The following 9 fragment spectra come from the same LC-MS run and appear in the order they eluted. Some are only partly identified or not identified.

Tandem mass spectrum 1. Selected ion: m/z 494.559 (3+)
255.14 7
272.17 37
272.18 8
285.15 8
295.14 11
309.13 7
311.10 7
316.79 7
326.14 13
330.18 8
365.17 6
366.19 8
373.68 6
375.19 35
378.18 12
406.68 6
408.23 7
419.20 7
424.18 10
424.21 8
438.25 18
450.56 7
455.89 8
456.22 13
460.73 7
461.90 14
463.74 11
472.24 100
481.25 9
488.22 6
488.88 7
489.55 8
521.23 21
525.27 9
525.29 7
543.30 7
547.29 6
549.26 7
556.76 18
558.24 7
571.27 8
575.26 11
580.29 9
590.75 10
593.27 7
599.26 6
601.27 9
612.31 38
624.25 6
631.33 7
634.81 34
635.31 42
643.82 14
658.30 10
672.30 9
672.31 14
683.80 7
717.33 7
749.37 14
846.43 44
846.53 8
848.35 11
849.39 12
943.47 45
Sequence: PQSQPPHSSPS[+79.9663]PR
Match confidence: fairly high
Alternative assignments: PQSQPPHSS[+79.9663]PSPR - very low
Peak annotations (best match): 255.14 (y(2)-NH3) | 272.17 (y(2)) | 295.14 (b(3)-H2O) | 375.19 (y(7)-H3PO4++) | 378.18 (b(7)-NH3++) | 419.20 (internal PPHS) | 424.18 (y(7)++) | 438.25 (y(4)-H3PO4) | 461.90 (prec-H3PO4+++) | 472.24 (y(9)-H3PO4++) | 488.88 (prec-NH3+++) | 521.23 (y(9)++) | 525.27 (y(5)-H3PO4) | 556.76 (b(11)-H3PO4++) | 612.31 (y(6)-H3PO4) | 635.31 (b(6)) | 643.82 (y(12)-H3PO4++) | 683.80 (y(12)-H2O++) | 749.37 (y(7)-H3PO4) | 846.43 (y(8)-H3PO4) | 943.47 (y(9)-H3PO4)

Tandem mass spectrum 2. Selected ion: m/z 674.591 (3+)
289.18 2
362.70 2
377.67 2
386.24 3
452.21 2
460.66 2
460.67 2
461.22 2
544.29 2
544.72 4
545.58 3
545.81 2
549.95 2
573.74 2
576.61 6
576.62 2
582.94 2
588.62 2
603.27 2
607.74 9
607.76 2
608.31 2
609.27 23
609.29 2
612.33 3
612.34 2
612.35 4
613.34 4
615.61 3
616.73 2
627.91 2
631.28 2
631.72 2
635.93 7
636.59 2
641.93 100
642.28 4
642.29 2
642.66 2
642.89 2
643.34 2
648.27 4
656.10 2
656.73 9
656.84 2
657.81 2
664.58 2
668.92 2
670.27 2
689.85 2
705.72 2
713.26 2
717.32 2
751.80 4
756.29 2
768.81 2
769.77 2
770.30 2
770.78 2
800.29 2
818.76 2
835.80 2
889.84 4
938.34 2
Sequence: RVS[+79.9663]SSRS[+79.9663]VS[+79.9663]GS[+79.9663]PEPAAK
Match confidence: very low
Alternative assignments: RVS[+79.9663]SS[+79.9663]RSVS[+79.9663]GS[+79.9663]PEPAAK - very low; RVSSS[+79.9663]RS[+79.9663]VS[+79.9663]GS[+79.9663]PEPAAK - very low; RVS[+79.9663]S[+79.9663]SRSVS[+79.9663]GS[+79.9663]PEPAAK - very low
Peak annotations (best match): 289.18 (y(3)) | 386.24 (y(4)) | 460.67 (b(7)++) | 461.22 (b(8)-H3PO4++) | 544.72 (b(9)-H3PO4++) | 612.34 (y(6)) | 641.93 (prec-H3PO4+++) | 656.73 (b(11)-H3PO4++) | 668.92 (prec-NH3+++) | 705.72 (b(11)++) | 713.26 (y(12)++) | 769.77 (b(13)-H3PO4++) | 800.29 (y(14)++) | 818.76 (b(13)++) | 938.34 (b(16)++)

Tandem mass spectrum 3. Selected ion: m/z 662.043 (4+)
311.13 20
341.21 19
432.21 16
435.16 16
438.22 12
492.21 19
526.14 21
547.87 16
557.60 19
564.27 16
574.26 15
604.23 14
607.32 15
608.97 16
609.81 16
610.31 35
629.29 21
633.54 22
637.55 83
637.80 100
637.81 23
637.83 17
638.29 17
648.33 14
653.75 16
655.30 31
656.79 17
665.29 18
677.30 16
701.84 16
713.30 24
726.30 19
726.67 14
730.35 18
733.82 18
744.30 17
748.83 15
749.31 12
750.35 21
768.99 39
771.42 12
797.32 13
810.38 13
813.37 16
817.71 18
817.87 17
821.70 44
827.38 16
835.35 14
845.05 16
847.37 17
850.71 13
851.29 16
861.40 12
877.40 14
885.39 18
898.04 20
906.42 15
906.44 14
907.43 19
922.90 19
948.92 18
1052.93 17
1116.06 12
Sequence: no reliable match

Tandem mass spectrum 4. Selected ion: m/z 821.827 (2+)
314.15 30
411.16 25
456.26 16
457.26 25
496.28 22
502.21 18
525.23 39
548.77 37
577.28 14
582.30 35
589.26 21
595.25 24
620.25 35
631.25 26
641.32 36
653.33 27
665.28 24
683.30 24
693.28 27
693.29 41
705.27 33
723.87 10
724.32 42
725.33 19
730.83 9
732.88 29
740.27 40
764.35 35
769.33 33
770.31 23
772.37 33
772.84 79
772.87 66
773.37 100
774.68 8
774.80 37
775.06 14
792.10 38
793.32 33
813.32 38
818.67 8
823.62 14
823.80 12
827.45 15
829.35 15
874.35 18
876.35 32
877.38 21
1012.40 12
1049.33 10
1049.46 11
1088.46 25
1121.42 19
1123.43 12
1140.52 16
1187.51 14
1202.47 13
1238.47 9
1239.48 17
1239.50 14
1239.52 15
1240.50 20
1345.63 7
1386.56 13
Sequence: PC[+57.0215]FPENESSPSS[+79.9663]PK
Match confidence: low
Alternative assignments: PC[+57.0215]FPENESS[+79.9663]PSSPK - very low; PC[+57.0215]FPENESSPS[+79.9663]SPK - very low; PC[+57.0215]FPENES[+79.9663]SPSSPK - very low
Peak annotations (best match): 411.16 (y(3)) | 502.21 (b(4)) | 595.25 (y(5)) | 631.25 (b(5)) | 693.29 (y(12)++) | 724.32 (y(13)-H3PO4++) | 769.33 (y(7)) | 772.84 (prec-H3PO4++) | 813.32 (prec-NH3++) | 874.35 (b(7)) | 1012.40 (y(9)) | 1123.43 (y(10)-H2O) | 1140.52 (y(11)-H3PO4) | 1238.47 (y(11))

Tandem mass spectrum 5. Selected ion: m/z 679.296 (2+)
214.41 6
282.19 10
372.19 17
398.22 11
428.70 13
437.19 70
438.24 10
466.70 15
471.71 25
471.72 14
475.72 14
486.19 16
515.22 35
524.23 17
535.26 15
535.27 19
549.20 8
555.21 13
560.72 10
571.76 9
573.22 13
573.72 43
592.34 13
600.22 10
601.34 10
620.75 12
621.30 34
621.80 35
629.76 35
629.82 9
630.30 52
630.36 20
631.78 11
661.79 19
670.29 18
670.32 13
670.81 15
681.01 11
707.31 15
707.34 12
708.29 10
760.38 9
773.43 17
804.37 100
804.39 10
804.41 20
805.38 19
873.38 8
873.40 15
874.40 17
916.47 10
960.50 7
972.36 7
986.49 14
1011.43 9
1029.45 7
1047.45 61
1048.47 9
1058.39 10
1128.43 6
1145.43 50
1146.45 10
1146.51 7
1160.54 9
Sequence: VLSSS[+79.9663]PGDSC[+57.0215]LR
Match confidence: high
Peptide ends: one end was not made by the enzyme
Peak annotations: 437.19 (y(8)-H3PO4++) | 486.19 (y(8)++) | 524.23 (y(10)-H3PO4++) | 535.27 (y(4)) | 573.22 (y(10)++) | 620.75 (y(11)-H2O++) | 629.76 (y(11)++) | 630.30 (prec-H3PO4++) | 670.29 (prec-H2O++) | 707.31 (y(6)) | 708.29 (b(7)) | 804.37 (y(7)) | 873.38 (y(8)-H3PO4) | 1047.45 (y(10)-H3PO4) | 1058.39 (y(9)) | 1145.43 (y(10)) | 1160.54 (y(11)-H3PO4)

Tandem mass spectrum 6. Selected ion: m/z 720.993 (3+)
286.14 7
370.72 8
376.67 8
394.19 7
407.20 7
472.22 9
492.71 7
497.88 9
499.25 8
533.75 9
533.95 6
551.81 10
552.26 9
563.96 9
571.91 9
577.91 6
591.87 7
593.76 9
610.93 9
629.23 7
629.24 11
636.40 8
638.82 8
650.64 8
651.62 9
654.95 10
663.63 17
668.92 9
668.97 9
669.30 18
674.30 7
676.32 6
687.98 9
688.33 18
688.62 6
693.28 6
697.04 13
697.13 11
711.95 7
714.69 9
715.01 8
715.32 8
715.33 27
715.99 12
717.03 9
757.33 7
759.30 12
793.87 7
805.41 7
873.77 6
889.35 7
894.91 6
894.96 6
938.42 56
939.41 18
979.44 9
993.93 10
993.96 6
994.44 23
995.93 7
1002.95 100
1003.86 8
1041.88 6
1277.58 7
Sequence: GVESSDVHPAPTVQQMSS[+79.9663]PK
Match confidence: low
Alternative assignments: GVESSDVHPAPTVQQMS[+79.9663]SPK - very low
Peak annotations (best match): 286.14 (b(3)) | 394.19 (y(7)-H3PO4++) | 492.71 (y(8)++) | 629.24 (y(5)) | 638.82 (b(13)++) | 668.97 (y(18)+++) | 669.30 (y(18)+++ isotope) | 674.30 (b(7)) | 688.33 (prec-H3PO4+++) | 715.32 (prec-NH3+++) | 793.87 (y(14)++) | 894.91 (y(16)++) | 938.42 (y(17)++) | 979.44 (b(10)) | 993.93 (y(18)-H2O++) | 994.44 (y(18)-NH3++) | 1002.95 (y(18)++)

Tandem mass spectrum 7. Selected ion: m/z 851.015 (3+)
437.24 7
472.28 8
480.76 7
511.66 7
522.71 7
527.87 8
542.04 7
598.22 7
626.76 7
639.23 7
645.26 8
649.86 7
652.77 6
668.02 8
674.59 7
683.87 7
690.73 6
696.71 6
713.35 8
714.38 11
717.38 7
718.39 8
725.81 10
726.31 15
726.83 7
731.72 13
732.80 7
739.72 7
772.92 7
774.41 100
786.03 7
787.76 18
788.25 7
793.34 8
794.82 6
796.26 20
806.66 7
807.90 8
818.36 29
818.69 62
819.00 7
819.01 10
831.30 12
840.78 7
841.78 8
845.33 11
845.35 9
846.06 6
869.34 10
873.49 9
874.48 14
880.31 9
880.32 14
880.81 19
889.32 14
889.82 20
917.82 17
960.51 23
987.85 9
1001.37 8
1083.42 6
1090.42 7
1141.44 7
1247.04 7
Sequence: KRTS[+79.9663]S[+79.9663]TC[+57.0215]S[+79.9663]NESLSVGGTSVTPR
Match confidence: very low
Alternative assignments: KRTS[+79.9663]STC[+57.0215]S[+79.9663]NES[+79.9663]LSVGGTSVTPR - very low; KRTS[+79.9663]S[+79.9663]TC[+57.0215]SNES[+79.9663]LSVGGTSVTPR - very low; KRTSS[+79.9663]TC[+57.0215]S[+79.9663]NES[+79.9663]LSVGGTSVTPR - very low
Peak annotations (best match): 437.24 (y(9)++) | 472.28 (y(4)) | 480.76 (y(10)++) | 690.73 (b(11)-H3PO4++) | 717.38 (y(7)) | 739.72 (b(11)++) | 774.41 (y(8)) | 787.76 (b(12)-NH3++) | 796.26 (b(12)++) | 818.36 (prec-H3PO4+++) | 818.69 (prec-H3PO4+++ isotope) | 845.33 (prec-NH3+++) | 873.49 (y(9)) | 880.31 (b(14)-H2O++) | 880.81 (b(14)-NH3++) | 889.32 (b(14)++) | 889.82 (b(14)++ isotope) | 917.82 (b(15)++) | 960.51 (y(10)) | 987.85 (b(17)-H2O++)

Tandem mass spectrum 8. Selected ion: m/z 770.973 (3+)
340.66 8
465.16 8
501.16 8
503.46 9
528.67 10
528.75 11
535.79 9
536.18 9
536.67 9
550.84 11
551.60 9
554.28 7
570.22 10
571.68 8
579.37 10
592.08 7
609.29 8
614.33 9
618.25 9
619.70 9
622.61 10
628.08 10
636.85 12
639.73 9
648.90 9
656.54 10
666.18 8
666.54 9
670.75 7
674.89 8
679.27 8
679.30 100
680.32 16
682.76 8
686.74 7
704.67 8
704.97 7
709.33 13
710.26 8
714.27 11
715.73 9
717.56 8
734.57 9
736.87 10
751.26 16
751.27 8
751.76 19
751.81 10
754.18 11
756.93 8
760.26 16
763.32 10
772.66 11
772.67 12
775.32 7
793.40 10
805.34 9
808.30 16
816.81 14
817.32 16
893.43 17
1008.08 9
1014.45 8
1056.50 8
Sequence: ADGQS[+79.9663]DENKDDYTIPDEYR
Match confidence: low
Alternative assignments: ADGQSDENKDDY[+79.9663]TIPDEYR - very low
Peak annotations (best match): 528.75 (y(8)++) | 619.70 (b(11)-NH3++) | 679.30 (y(5)) | 751.26 (b(13)-H2O++) | 751.76 (b(13)-H2O++ isotope) | 760.26 (b(13)++) | 816.81 (b(14)++) | 817.32 (b(14)++ isotope) | 893.43 (y(7)) | 1056.50 (y(8))

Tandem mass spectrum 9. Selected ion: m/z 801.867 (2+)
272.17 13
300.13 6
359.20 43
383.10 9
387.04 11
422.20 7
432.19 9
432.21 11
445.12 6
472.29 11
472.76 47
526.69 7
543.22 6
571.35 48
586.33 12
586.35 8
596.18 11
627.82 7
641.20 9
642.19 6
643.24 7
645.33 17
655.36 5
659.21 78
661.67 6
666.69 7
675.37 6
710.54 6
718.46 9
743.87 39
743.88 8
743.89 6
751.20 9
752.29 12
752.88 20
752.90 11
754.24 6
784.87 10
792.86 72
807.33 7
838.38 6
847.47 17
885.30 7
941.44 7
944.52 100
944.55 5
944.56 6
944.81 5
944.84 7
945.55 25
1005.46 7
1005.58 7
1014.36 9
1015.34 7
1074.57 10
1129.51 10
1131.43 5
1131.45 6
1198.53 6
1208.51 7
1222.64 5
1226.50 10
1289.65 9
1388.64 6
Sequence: QSS[+79.9663]FEPEFVISPR
Match confidence: fairly high
Alternative assignments: QS[+79.9663]SFEPEFVISPR - very low
Peak annotations (best match): 272.17 (y(2)) | 359.20 (y(3)) | 383.10 (b(3)) | 432.19 (b(4)-H3PO4) | 472.29 (y(4)) | 472.76 (y(8)++) | 571.35 (y(5)) | 641.20 (b(5)-H2O) | 642.19 (b(5)-NH3) | 645.33 (y(11)-H3PO4++) | 659.21 (b(5)) | 752.88 (prec-H3PO4++) | 792.86 (prec-H2O++) | 847.47 (y(7)) | 885.30 (b(7)) | 944.52 (y(8)) | 1014.36 (b(8)-H2O) | 1015.34 (b(8)-NH3) | 1131.43 (b(9)) | 1226.50 (b(10)-H2O) | 1289.65 (y(11)-H3PO4)

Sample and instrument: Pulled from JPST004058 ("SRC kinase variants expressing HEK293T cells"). Sampled organism(s): Homo sapiens. The sample: strain: HEK293T; material: cell lysate; extract: TiO2 phosphopeptide enrichment. The enzyme used for digestion was trypsin.